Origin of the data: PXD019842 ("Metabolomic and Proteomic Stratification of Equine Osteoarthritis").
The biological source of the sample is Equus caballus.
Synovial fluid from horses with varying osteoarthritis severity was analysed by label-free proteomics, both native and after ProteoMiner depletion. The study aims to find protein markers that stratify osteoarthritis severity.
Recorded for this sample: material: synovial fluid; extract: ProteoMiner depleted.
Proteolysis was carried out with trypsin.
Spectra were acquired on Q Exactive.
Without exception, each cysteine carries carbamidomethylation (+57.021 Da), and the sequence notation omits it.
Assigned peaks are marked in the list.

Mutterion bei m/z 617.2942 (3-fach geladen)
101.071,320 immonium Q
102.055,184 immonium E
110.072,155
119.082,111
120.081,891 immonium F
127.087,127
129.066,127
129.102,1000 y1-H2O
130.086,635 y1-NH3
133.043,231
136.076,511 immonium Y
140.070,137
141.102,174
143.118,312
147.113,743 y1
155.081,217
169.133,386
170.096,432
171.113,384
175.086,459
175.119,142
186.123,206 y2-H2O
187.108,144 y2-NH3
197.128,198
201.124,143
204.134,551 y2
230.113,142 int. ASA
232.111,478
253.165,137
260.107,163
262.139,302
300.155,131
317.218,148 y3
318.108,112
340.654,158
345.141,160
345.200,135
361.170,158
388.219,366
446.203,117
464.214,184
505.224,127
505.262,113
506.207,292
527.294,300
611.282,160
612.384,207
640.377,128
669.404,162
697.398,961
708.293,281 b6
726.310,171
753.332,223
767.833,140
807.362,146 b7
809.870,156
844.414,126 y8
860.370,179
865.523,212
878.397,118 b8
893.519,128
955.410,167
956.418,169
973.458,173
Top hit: DSGREYVAQFEASALGK + a sodium ion in place of a proton (+21.982 Da) (site open)
P(correct): 40%
Also possible: anything else (60%)